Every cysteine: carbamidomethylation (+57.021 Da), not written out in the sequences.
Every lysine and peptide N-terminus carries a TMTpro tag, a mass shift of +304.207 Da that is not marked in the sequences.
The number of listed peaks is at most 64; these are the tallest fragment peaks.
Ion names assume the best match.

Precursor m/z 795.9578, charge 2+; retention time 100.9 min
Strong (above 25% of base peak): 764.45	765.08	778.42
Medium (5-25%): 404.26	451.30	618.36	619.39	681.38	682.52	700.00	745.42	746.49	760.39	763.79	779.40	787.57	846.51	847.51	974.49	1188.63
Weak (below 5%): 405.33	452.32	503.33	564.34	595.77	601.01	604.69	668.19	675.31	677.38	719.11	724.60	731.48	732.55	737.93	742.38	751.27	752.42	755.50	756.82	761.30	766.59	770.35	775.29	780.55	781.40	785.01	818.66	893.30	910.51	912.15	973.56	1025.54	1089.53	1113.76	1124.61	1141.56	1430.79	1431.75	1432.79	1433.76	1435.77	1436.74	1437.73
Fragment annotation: 451.30 is y1 +K, 745.42 is y3 +M[+15.9949]F, 973.56 is y5 +LD, 404.26 is b1 +V, 503.33 is b2 +V, 618.36 is b3 +D, 731.48 is b4 +L, 846.51 is b5 +D, 452.32 is y1 iso1
Putative peptide: VVDLDM[+15.9949]FK
Posterior probability: 90%
Chemical formula: C60[13C]14H121N11[15N]4O20S
Calculated mass: 1589.8984 Da
Precursor mass error: +1.7 ppm
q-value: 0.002
Protein: Prolyl endopeptidase-like (Prepl, Q5HZA6)
Residues: 348-355
Stretches of unproven order: M6-F7

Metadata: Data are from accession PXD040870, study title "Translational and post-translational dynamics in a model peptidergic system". The origin of the sample is Rattus norvegicus. Conditions of this sample: strain: Sprague Dawley; material: supraoptic nucleus (neuronal cell bodies); group: treatments mixed within TMT plex: control and 48 h water deprivation; fraction: 13. Protease for the digest: trypsin. Instrument: Orbitrap Fusion Lumos; fragmentation: CID. Fragment m/z values are accurate only to about 0.5.